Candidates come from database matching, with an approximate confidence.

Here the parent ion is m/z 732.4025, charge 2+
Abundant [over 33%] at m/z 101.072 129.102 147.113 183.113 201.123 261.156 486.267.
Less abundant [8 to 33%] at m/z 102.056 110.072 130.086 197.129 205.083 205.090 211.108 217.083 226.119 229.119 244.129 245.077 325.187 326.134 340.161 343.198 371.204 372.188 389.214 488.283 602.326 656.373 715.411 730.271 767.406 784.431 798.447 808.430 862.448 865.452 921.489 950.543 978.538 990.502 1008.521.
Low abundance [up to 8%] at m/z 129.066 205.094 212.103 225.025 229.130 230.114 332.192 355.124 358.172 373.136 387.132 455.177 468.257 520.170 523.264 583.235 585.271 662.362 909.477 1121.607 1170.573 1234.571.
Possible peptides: {"LTQISHQGIPGGQK": "99%"}
Modifications: none
Backbone bonds with an ion: 10 of 13
Neutral mass: 1462.790 Da
Residues the ladder does not order: L1-Q3, G12-Q13
Interpreted peaks:
147.113	y1
332.192	y3
389.214	y4
486.267	y5
656.373	y7
784.431	y8
921.489	y9
1008.521	y10
1121.607	y11
343.198	b3
808.430	b7
865.452	b8
978.538	b9
129.102	y1-18
130.086	y1-17
371.204	y4-18
372.188	y4-17
767.406	y8-17
990.502	y10-18
197.129	b2-18
325.187	b3-18
662.362	b6-18
950.543	a9
212.103	int PGG
340.161	int PGGQ
101.072	imm Q
110.072	imm H
Another precursor seems to contribute: EVDEQM(+15.99)LNVQNK/2 at m/z 731.85, with b2 229.119, y2 261.156, y4 488.283, y5 602.326, y6 715.411, y7 862.448, y10 1234.571

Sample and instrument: Enzyme: trypsin. Source instrument: Q Exactive.